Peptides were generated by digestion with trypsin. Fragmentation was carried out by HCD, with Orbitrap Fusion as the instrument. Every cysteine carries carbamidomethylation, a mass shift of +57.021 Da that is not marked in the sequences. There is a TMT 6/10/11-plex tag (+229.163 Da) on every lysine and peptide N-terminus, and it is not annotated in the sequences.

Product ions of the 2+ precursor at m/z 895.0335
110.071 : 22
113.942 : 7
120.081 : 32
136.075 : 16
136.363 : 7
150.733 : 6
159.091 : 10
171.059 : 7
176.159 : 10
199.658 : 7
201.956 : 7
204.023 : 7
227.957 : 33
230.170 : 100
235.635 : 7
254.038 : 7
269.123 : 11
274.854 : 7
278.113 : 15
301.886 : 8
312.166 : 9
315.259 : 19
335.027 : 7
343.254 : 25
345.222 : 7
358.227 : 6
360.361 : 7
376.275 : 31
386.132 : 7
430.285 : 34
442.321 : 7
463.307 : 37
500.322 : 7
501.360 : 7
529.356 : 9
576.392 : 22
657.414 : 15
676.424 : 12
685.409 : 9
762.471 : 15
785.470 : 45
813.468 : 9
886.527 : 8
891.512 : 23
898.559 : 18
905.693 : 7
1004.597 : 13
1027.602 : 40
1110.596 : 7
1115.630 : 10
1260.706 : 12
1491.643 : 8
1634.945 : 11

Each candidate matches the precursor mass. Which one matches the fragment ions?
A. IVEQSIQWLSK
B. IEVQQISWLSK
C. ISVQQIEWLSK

The answer is C.

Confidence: near certain
Peak identities: 376.275 [y1 +K], 463.307 [y2 +S], 576.392 [y3 +L], 762.471 [y4 +W], 891.512 [y5 +E], 1004.597 [y6 +I], 1260.706 [y8 +QQ], 343.254 [b1 +I], 430.285 [b2 +S], 529.356 [b3 +V], 657.414 [b4 +Q], 785.470 [b5 +Q], 898.559 [b6 +I], 1027.602 [b7 +E], 1115.630 [y7-NH3], 315.259 [a1], 501.360 [a3], 886.527 [precursor-NH3++], 159.091 [imm W], 230.170 [whole tag]